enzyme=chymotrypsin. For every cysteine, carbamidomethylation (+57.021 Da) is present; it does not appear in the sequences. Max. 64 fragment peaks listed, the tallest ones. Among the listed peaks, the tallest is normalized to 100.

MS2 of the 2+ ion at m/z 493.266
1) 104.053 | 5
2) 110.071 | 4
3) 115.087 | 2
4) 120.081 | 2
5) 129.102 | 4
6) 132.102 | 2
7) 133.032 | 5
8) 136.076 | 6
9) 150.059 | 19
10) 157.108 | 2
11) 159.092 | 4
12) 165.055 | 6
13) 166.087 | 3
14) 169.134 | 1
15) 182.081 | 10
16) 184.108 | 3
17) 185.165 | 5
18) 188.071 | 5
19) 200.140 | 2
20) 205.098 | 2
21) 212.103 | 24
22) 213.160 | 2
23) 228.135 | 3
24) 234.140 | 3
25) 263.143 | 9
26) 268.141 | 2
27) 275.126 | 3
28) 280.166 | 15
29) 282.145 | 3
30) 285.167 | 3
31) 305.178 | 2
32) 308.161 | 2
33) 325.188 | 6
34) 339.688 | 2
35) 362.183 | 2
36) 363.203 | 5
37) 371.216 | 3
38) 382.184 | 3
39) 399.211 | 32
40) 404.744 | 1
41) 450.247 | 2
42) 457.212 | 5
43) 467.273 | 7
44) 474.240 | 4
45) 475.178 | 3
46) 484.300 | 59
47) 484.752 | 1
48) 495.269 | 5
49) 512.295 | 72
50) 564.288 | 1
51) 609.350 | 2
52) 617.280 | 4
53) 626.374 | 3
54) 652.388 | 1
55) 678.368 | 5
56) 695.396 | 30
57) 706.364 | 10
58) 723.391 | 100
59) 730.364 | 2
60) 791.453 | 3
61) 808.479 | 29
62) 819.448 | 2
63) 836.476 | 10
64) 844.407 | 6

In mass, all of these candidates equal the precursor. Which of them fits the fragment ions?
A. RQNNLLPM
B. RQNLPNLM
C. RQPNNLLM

Option B. Matched b and y ions by option: 4 for A, 10 for B and 5 for C.

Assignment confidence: 0.99
Explained peaks:
723.391,b6+
512.295,b4+
484.300,a4+
399.211,b3+
695.396,a6+
808.479,a7+
212.103,internal PN
150.059,y1+
706.364,b6-NH3+
836.476,b7+
263.143,y2+
325.188,internal NLP
104.053,imm. M
457.212,y4-NH3+
495.269,b4-NH3+
474.240,y4+
371.216,a3+
285.167,b2+
382.184,b3-NH3+
184.108,internal PN-CO
228.135,internal NL
200.140,internal NL-CO
268.141,b2-NH3+
305.178,b5++
609.350,b5+
819.448,b7-NH3+
484.752,precursor-NH3++